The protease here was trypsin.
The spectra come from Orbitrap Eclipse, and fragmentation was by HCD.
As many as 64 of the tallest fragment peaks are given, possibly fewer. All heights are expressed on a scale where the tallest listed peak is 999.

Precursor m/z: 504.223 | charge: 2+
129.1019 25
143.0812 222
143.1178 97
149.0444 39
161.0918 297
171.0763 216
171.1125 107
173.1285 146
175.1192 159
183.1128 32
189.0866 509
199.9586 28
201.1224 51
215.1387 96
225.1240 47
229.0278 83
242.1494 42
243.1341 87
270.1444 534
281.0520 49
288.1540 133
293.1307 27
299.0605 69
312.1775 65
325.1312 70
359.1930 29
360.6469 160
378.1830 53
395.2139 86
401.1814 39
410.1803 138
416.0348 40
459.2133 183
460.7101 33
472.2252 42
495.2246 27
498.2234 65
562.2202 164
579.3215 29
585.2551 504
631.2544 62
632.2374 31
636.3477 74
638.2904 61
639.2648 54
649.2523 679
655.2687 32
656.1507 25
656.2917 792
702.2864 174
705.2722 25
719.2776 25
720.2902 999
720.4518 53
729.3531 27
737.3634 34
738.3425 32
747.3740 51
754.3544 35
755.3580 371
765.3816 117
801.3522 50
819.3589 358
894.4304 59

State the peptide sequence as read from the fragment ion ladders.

Precursor (2+) at m/z 504.223: neutral mass 1006.431 Da.

Series: y; read from: C-terminus; start: water plus a proton (19.018):
y1 175.1192: +156.1014 = R
y2 312.1775: +137.0583 = H
y3 459.2133: +147.0358 = M(+15.99)
y4 562.2202: +103.0069 = C
y5 649.2523: +87.0321 = S
y6 720.2902: +71.0379 = A
y7 819.3589: +99.0687 = V
MH+ minus the last y ion: 188.08 = a gap that may be G + M, or S + T (this step gives no order)

b ions read from the N-terminal end; the starting point is a proton (1.007):
b2 189.0866: +188.0793 = a gap that may be G + M, or S + T (this step gives no order)
b3 288.1540: +99.0674 = V
b4 359.1930: +71.0390 = A

Result: {188.0793}VASCM[+15.9949]HR, incomplete where a mass is shown.

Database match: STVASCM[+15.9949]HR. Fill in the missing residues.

- ST: calculated 188.080, observed 188.0793
The peptide's calculated mass is 1006.432 Da.

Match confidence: high, 99%
Ions assigned: y1 at 175.12, y2 at 312.18, y3 at 459.21, y4 at 562.22, y5 at 649.25, y5++ at 325.13, y6 at 720.29, y6++ at 360.65, y7 at 819.36, y7++ at 410.18, y8++ at 460.71, b2 at 189.09, b3 at 288.15, b4 at 359.19, y3-CH4SO at 395.21, y4-CH4SO at 498.22, y5-CH4SO at 585.26, y5-NH3 at 632.24, y5-CH4SO++ at 293.13, y6-CH4SO at 656.29, y6-H2O at 702.29, y7-CH4SO at 755.36, y7-H2O at 801.35, y7-CH4SO++ at 378.18, y7-H2O++ at 401.18, b2-H2O at 171.08, b3-H2O at 270.14, a2 at 161.09, p-CH4SO++ at 472.23, p-H2O++ at 495.22, internal-VA-CO at 143.12, internal-VA at 171.11, internal-TV-CO at 173.13, internal-TV-H2O at 183.11, internal-TV at 201.12